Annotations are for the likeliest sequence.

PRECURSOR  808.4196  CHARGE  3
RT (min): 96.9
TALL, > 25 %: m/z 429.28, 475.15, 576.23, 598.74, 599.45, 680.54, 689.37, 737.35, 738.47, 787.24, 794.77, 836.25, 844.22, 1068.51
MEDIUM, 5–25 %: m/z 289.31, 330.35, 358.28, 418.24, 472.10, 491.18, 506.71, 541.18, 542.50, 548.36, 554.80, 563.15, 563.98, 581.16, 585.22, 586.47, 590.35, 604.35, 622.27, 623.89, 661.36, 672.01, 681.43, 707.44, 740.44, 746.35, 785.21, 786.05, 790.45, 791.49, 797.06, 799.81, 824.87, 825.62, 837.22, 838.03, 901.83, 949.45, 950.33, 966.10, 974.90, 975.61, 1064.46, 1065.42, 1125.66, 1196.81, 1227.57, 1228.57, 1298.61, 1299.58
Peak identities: 418.24: y3 | 475.15: y4 | 622.27: y5 | 737.35: y6 | 836.25: y7 | 949.45: y8 | 1064.46: y9 | 1227.57: y10 | 1298.61: y11 | 506.71: b7^2 | 1125.66: b8 | 1196.81: b9 | 598.74: b9^2 | 680.54: b10^2 | 794.77: b12^2 | 844.22: b13^2 | 901.83: b14^2 | 974.90: b15^2 | 1068.51: b17^2 | 966.10: b15-H2O^2 | 590.35: b9-NH3^2 or b9-H2O^2 | 837.22: y7 iso1 | 950.33: y8 iso1 | 1065.42: y9 iso1 | 1299.58: y11 iso1
First choice: INK(tmt)PTTQIAYDLVDM(ox)GENR, very high
Mods: a TMT 6/10/11-plex tag on K3 and oxidation on M15
Molecular formula: C101[13C]4H172N27[15N]O35S
Calculated mass: 2422.2365 Da
Intensity explained: 47%
Bond coverage: 11 of 18
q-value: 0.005
Species: Paratrimastix pyriformis
Order taken from the database: I1-Q7, N18-R19

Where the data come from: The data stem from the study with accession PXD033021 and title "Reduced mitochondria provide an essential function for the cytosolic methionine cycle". The sample material stems from Paratrimastix pyriformis. Sample details: material: cells; tmt channels: differential centrifugation subcellular fractions (LOPIT). Proteins were subjected to digestion with trypsin. Note that the data were acquired on Orbitrap Fusion with CID fragmentation. Fragment m/z values are accurate only to about 0.5.